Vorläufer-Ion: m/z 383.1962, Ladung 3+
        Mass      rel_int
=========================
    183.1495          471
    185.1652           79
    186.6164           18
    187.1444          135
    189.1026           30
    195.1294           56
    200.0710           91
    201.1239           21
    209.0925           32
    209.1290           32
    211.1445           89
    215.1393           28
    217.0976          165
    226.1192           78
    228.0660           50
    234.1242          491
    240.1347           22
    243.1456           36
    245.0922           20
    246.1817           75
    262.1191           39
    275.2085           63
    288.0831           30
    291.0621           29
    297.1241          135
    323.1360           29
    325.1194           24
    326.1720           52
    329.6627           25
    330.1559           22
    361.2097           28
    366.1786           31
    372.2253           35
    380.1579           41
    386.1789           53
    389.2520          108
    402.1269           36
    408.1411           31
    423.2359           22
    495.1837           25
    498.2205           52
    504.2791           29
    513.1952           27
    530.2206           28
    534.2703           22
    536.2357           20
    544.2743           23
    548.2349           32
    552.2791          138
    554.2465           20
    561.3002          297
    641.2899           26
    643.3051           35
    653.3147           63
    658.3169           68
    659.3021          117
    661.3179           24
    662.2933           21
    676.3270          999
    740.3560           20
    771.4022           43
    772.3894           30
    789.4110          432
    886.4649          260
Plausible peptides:
1. NFPLN[Deamidated]GDNKK (prob. 0.99)
Monoisotopic mass: 1146.5669 Da
Precursor error: -0.1 ppm
Explained intensity: 69%
Species: Saccharomyces cerevisiae
Measured neutral mass: 1146.567 Da
Assignments: y6 = 676.3270 | a2 = 234.1242 | internal-PL-CO = 183.1495 | y7 = 789.4110 | y5 = 561.3002 | y8 = 886.4649 | y6-NH3 = 659.3021 | y3 = 389.2520 | internal-PL = 211.1445 | y6-H2O = 658.3169 | y2 = 275.2085 | y3++ = 195.1294 | internal-PLN[Deamidated] = 326.1720 | internal-PLN[Deamidated]GD = 498.2205 | y7-H2O = 771.4022 | b2 = 262.1191 | internal-NK = 243.1456 | internal-N[Deamidated]GDN = 402.1269 | y3-NH3 = 372.2253 | y7-NH3 = 772.3894 | internal-N[Deamidated]GD = 288.0831 | y4 = 504.2791 | y6-H2O++ = 329.6627 | y5-NH3 = 544.2743 | y6-NH3++ = 330.1559 | b2-NH3 = 245.0922 | y3-NH3++ = 186.6164

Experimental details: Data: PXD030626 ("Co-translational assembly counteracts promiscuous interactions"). In terms of species, the sample is from Saccharomyces cerevisiae. Strep-Tactin affinity pull-down eluates reduced (TCEP), alkylated (IAA), S-trap tryptic digestion, OASIS desalting; nano-LC C18 (50 cm) 90 min gradient, data-dependent HCD on Orbitrap Fusion Lumos. Conditions of this sample: material: affinity pull-down eluate. Digestion protease: trypsin. Recorded on Orbitrap Fusion Lumos. Fragment peaks have been charge-reduced to 1+ wherever their charge could be determined.